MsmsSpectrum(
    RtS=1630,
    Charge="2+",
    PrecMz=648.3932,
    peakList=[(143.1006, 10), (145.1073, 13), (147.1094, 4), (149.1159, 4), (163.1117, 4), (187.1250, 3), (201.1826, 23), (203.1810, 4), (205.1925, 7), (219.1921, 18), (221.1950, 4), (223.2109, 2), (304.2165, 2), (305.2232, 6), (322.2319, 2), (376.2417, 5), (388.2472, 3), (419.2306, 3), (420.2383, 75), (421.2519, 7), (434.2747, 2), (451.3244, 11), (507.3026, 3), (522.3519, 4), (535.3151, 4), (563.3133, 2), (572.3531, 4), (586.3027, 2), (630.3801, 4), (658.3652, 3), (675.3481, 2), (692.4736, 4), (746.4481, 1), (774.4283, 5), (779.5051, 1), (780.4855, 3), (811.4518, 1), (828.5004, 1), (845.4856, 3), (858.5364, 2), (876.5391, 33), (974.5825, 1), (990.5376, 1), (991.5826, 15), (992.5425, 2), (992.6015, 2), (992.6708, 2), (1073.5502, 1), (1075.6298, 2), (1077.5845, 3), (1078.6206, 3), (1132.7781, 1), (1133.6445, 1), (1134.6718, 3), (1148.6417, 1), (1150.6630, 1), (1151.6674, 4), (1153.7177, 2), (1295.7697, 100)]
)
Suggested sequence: [+304.2054]-DPSAVAK[+304.2054] (almost certain)
Molecular formula: C43[13C]14H98N14[15N]2O17; Share of listed intensity explained: 54%; Cleavages seen: 6 of 6; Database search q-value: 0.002; Protein: Glucose-6-phosphate isomerase (GPI, P06744); Organism: Homo sapiens; Observed mass: 1294.772 Da; Residues whose order the peaks leave open: none
Assigned peaks: [(420.24, "b1"), (451.32, "y1"), (522.35, "y2"), (586.30, "b3-H2O"), (675.35, "b4"), (692.47, "y4"), (774.43, "b5"), (779.51, "y5"), (858.54, "y6-H2O"), (876.54, "y6"), (1295.77, "precursor")]

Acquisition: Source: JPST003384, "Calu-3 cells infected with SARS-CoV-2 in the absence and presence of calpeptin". The analysed material came from Homo sapiens. Protein cleavage by trypsin. The instrument used was TripleTOF 5600.